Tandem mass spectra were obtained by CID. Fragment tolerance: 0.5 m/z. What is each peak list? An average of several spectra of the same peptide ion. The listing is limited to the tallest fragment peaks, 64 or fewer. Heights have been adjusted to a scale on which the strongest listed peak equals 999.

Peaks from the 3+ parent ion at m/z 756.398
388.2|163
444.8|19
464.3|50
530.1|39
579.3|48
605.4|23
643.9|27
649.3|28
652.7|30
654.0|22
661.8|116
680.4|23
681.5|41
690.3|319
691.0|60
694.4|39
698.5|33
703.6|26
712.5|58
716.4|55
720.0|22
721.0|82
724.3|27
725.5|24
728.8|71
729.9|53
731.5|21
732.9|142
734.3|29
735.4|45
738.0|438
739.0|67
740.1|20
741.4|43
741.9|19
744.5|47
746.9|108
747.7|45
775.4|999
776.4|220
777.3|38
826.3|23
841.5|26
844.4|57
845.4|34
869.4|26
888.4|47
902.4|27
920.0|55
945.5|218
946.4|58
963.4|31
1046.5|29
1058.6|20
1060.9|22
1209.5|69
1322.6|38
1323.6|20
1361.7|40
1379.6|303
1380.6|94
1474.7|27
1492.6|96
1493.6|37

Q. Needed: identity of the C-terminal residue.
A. K, that is, lysine.

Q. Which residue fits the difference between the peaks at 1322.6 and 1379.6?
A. The distance between the peaks is 57.0, which fits the residue mass of glycine (G), 57.0.

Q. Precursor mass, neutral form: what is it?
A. First m/z − 1.00728, then × 3: 2266.172 Da.

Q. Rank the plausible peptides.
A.
* LTTLTSVQSDYLGIPVDGPYK (almost certain)

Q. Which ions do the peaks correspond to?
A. 464.3: y4 | 579.3: y5 | 775.4: y7 | 388.2: y7++ | 888.4: y8 | 945.5: y9 | 1058.6: y10 | 712.5: y13++ | 869.4: y16++ | 920.0: y17++ | 716.4: b7 | 844.4: b8 | 1046.5: b10 | 1209.5: b11 | 605.4: b11++ | 1322.6: b12 | 661.8: b12++ | 1379.6: b13 | 690.3: b13++ | 1492.6: b14 | 746.9: b14++ | 1361.7: b13-H2O | 738.0: b14-H2O++ | 845.4: b8 isotope | 946.4: y9 isotope | 1323.6: b12 isotope | 1380.6: b13 isotope | 1493.6: b14 isotope

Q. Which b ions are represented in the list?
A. b7, b8, b10, b11, b12, b13 and b14.

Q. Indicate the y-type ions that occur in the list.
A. y4, y5, y7, y8, y9, y10, y13, y16 and y17.

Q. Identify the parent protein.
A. Adenosylhomocysteinase (pi047, O13639), residues 407 to 427.

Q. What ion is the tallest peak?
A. Ion y7 is the peak at m/z 775.4: the last 7 residues (PVDGPYK), charge 1+.